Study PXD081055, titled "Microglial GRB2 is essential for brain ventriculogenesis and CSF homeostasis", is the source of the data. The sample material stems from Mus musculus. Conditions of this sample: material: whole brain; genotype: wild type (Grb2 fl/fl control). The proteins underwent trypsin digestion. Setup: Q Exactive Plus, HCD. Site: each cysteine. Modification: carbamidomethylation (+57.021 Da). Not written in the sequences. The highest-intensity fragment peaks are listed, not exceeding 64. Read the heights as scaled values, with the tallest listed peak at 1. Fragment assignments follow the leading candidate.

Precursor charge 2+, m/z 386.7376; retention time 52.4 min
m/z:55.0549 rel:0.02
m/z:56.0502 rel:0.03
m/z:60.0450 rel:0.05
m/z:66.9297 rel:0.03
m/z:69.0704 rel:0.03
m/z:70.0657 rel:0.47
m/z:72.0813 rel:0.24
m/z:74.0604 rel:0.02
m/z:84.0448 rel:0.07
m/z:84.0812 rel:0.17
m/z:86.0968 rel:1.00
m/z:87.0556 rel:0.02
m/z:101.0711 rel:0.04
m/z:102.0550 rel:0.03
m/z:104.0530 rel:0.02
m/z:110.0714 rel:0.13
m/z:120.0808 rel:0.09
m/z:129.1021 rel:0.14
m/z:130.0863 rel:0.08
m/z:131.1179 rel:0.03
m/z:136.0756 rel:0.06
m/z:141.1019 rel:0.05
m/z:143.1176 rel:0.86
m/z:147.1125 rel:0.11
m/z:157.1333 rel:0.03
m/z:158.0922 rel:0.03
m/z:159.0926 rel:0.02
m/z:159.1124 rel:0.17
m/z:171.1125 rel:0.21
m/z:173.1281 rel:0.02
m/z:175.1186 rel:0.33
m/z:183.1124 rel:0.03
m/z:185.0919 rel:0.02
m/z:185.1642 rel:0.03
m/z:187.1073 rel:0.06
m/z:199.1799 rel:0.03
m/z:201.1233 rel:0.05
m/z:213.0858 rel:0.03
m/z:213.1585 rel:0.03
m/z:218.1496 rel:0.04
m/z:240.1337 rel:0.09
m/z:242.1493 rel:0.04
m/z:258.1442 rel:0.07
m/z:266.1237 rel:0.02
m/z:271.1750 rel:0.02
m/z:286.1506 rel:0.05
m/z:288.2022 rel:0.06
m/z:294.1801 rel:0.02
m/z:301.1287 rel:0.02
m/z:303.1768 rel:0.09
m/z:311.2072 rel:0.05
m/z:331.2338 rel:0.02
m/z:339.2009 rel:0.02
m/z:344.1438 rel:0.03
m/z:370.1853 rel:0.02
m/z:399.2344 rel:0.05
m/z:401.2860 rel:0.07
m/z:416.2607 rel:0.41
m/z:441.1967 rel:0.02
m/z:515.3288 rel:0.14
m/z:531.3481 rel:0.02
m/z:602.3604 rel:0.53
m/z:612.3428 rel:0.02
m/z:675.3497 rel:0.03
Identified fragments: 60.0450 imm(S), 72.0813 imm(V), 84.0448 imm(Q-NH3), 86.0968 imm(L/I), 101.0711 imm(Q), 143.1176 a2, 158.0922 y1-NH3, 159.1124 internal-SV-CO, 171.1125 b2, 173.1281 internal-LS-CO, 175.1186 y1, 183.1124 internal-LS-H2O, 185.1642 internal-VL-CO, 187.1073 internal-SV, 201.1233 internal-LS, 213.1585 internal-VL, 240.1337 b3-H2O, 242.1493 internal-LQ, 258.1442 b3, 286.1506 y2-NH3, 303.1768 y2, 339.2009 b4-H2O, 399.2344 y3-NH3, 416.2607 y3, 515.3288 y4, 602.3604 y5
Ranked matches:
1. GLSVLQR - highly likely
Chemical formula: C33H61N11O10
Monoisotopic mass: 771.4603 Da
Precursor error: +0.5 ppm
Share of listed intensity explained: 69%
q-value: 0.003
Taxon: Mus musculus
Order taken from the database: G1-L2